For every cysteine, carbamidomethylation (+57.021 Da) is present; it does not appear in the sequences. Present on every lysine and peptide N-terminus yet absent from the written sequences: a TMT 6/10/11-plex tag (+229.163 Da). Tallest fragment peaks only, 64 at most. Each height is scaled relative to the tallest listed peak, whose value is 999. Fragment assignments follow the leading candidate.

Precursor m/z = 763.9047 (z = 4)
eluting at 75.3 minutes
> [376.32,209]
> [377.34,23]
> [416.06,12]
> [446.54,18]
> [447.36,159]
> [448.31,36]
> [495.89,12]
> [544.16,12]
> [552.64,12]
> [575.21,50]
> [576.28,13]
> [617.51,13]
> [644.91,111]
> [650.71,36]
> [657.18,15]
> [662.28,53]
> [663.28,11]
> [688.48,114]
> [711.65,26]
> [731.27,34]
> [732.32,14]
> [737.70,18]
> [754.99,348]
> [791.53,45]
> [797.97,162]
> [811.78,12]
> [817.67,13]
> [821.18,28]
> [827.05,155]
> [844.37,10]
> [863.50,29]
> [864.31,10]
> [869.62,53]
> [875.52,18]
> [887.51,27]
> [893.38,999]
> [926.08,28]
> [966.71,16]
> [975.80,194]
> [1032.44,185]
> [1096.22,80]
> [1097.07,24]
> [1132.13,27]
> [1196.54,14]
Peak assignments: y1 = 376.32, y2 = 447.36, y5 = 791.53, b17 2+ = 926.08, b18 2+ = 975.80, b19 2+ = 1032.44, b20 2+ = 1096.22, y1 M+1 = 377.34, y2 M+1 = 448.31
Putative peptide: ALSQAGEATAGHPEEATVIQAESQAK (highly likely, 90%)
Mods: only the fixed ones
Formula: C124[13C]8H216N34[15N]2O46
Calculated monoisotopic mass: 3051.5879 Da
Precursor mass error: +0.6 ppm
Share of listed intensity explained: 28%
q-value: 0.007
Taxon: Mus musculus
Observed mass: 3051.590 Da
Order not shown by the fragments: A1-T17, E22-Q24

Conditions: Taxon: Mus musculus. The proteins underwent trypsin digestion. Fragment ions were generated by CID. Low-resolution MS/MS; allow 0.5 m/z on fragment masses.